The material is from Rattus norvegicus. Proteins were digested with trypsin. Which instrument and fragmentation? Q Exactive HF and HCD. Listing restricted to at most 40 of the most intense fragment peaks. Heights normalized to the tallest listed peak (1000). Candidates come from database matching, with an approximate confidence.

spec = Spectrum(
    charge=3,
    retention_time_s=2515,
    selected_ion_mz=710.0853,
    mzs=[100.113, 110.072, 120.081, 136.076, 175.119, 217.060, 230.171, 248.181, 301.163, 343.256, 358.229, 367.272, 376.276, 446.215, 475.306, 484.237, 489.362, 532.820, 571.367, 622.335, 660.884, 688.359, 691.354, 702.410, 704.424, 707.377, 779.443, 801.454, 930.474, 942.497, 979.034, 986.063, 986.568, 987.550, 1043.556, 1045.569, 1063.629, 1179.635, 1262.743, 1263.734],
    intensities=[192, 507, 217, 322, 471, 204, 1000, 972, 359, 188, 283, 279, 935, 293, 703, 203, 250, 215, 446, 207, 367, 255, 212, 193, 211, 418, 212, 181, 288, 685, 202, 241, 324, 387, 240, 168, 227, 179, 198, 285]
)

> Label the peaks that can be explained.
110.07 -> Imm-H, 230.17 -> whole tag, 343.26 -> b_1, 367.27 -> y_2(2+), 376.28 -> y_1, 475.31 -> y_4(2+), 532.82 -> y_5(2+), 571.37 -> b_3, 779.44 -> y_9(2+), 1179.64 -> b_8

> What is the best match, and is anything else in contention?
{"(tmt)-ILDWHVAN(deam)TDK(tmt)K(tmt)": "98%"}

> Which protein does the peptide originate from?
Transaldolase (Taldo1, Q9EQS0), residues 193 to 204.

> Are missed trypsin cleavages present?
Missed cleavage count: 1; located after K11.